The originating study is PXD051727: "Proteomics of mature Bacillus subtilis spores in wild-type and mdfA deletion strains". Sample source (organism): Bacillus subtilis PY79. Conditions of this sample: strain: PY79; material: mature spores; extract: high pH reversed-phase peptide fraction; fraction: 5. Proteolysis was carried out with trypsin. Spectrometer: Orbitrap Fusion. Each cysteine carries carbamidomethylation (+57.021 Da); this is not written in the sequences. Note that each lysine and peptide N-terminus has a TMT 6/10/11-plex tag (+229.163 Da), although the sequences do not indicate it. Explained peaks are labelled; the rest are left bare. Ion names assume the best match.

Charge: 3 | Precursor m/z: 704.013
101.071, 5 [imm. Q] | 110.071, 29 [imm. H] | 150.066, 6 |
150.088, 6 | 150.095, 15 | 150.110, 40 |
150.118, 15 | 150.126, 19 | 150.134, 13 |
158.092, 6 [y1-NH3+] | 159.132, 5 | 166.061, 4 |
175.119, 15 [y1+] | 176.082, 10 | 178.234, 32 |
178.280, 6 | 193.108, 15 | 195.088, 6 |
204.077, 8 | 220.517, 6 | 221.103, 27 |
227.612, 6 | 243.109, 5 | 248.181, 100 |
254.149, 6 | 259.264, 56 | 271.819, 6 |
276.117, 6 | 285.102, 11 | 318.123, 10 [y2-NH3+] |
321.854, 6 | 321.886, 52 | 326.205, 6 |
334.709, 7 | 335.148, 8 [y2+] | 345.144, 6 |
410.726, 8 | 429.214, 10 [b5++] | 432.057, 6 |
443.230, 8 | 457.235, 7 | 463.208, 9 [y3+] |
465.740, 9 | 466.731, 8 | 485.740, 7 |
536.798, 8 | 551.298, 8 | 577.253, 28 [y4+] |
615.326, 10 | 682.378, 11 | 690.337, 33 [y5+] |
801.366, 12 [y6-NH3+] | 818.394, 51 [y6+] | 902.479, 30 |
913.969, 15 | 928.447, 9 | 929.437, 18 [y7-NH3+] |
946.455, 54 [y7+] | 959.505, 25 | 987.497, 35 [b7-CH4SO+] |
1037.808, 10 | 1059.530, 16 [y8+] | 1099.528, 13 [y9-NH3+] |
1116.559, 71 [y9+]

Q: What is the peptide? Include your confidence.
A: M[Oxidation]HNTQHGLQQLNQCR, probability 99%

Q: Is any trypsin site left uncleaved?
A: Missed sites: 0.

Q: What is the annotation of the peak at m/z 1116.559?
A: The peak at m/z 1116.559 comes from y9+, that is, the last 9 residues (GLQQLNQCR), charge 1+.

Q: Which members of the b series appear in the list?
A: b5.

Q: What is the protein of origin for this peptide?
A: Uncharacterized protein YxeD (yxeD, P54943), residues 1 to 15.